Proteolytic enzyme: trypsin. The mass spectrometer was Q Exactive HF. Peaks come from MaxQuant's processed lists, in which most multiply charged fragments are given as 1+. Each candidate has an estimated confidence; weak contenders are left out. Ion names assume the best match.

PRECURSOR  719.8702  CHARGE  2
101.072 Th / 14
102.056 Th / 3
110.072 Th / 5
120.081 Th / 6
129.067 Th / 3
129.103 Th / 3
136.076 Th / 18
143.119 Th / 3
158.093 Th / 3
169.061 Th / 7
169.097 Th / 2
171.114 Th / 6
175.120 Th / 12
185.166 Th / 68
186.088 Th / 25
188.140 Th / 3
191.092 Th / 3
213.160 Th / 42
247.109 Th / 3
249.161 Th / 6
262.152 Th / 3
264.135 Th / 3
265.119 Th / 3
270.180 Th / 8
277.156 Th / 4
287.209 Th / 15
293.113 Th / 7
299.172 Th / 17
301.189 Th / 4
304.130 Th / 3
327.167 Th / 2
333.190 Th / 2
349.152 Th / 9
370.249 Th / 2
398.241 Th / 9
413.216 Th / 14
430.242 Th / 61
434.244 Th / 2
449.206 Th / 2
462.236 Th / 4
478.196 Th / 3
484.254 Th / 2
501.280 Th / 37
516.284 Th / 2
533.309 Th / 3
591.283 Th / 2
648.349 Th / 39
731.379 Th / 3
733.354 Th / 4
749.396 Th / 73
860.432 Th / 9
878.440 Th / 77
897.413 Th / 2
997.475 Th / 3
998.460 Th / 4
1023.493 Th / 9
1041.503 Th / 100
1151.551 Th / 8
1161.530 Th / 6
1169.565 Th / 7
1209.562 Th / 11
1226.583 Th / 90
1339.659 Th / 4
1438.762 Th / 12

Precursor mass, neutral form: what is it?
Using (m/z − 1.00728) × 2, the mass is 1437.726 Da.

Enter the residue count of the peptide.
It contains 13 residues.

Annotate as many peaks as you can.
y1: 175.120
y2: 262.152
y3: 333.190
y4: 430.242
y5: 501.280
y6: 648.349
y7: 749.396
y8: 878.440
y9: 1041.503
y10: 1169.565
y11: 1226.583
y12: 1339.659
b2: 213.160
b3: 270.180
b4: 398.241
y1-NH3: 158.093
y4-NH3: 413.216
y5-NH3: 484.254
y7-H2O: 731.379
y8-H2O: 860.432
y9-H2O: 1023.493
y10-H2O: 1151.551
y11-NH3: 1209.562
a2: 185.166
a4: 370.249
int LG-CO: 143.119
int AP: 169.097
int LG: 171.114
int GQ: 186.088
int YE-CO: 265.119
int YE: 293.113
int LGQ: 299.172
int APAS: 327.167
int GQY: 349.152
int ETFA: 449.206
int LGQY: 462.236
int GQYE: 478.196
imm Q: 101.072
imm E: 102.056
imm F: 120.081
imm Y: 136.076

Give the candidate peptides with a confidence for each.
- VLGQYETFAPASR (confident, 99%)

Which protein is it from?
Coenzyme F420 biosynthesis-associated protein (SRIMR7_17320, A0ABY3Z0T5), residues 145 to 157.